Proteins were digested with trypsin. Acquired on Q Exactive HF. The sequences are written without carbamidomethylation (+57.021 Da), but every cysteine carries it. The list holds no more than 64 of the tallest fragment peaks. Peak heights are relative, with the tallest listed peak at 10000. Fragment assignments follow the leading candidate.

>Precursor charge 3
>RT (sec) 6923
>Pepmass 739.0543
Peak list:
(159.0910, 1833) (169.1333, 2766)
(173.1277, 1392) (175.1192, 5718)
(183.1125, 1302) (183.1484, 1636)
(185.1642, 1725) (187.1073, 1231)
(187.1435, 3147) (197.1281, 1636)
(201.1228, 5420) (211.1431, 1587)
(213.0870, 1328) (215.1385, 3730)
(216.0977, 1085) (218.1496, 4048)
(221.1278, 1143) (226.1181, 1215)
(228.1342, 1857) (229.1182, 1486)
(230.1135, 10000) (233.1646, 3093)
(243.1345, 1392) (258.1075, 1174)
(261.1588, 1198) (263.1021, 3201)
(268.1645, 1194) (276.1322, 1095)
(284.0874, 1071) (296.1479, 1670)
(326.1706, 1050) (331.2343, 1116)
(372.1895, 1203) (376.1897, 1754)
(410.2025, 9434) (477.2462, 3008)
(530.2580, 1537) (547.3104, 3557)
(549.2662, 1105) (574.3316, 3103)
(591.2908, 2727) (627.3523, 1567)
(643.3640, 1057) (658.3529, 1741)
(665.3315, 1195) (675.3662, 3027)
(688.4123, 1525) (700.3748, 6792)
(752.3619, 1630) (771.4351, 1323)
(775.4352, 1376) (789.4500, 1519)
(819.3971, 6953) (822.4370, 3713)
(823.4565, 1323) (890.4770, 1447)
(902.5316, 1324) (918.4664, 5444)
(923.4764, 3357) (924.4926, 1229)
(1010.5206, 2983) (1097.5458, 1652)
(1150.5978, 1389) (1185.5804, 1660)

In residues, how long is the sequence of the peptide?
Residues: 20.

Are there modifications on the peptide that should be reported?
None to report.

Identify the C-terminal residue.
That is lysine (K).

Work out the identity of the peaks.
201.1228 (y2-NH3) | 218.1496 (y2) | 331.2343 (y3) | 547.3104 (y5) | 675.3662 (y6) | 688.4123 (b6) | 771.4351 (b7-H2O) | 789.4500 (b7) | 822.4370 (y7) | 902.5316 (b8) | 923.4764 (y8) | 1010.5206 (y9) | 1097.5458 (y10)

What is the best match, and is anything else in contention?
LKDFLATIESSSTFQSEIAK - high, 99%

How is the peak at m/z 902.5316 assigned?
That peak, m/z 902.5316, is b8: the first 8 residues (LKDFLATI), charge 1+.

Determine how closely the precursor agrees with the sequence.
With a calculated m/z of 739.0546, the error comes to -0.4 ppm.

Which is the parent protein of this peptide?
Serine hydroxymethyltransferase (LOC100499634, A0A0R4J3Y9), residues 473 to 492.